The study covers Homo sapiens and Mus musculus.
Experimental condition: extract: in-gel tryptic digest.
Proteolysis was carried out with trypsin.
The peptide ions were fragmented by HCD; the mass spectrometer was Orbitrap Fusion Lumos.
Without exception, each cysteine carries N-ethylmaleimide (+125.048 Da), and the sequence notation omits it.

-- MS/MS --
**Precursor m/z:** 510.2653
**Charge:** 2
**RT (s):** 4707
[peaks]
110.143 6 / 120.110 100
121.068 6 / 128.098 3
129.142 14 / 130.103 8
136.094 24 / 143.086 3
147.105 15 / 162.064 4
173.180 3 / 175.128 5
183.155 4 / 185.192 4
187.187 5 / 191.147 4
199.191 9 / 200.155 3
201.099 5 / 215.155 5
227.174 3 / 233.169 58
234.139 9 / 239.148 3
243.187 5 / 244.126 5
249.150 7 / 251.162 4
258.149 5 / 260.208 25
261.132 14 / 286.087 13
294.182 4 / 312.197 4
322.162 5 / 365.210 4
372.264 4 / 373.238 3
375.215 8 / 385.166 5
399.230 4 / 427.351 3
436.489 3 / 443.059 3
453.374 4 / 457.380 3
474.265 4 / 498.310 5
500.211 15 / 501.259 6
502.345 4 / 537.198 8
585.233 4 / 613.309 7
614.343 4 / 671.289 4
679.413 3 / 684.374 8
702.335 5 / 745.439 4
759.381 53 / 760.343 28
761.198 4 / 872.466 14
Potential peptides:
  FLGCVDIK | 99%
Modified residues: only the fixed ones
Chemical formula: C47H74N10O13S
Monoisotopic mass: 1018.5158 Da
Error: +0.3 ppm
Explained intensity: 25%
Cleavages seen: 3 of 7
Residues the ladder does not order: G3-D6, I7-K8
Annotated peaks: 233.169 (a(2)) | 759.381 (y(6)) | 760.343 (b(6)) | 872.466 (y(7))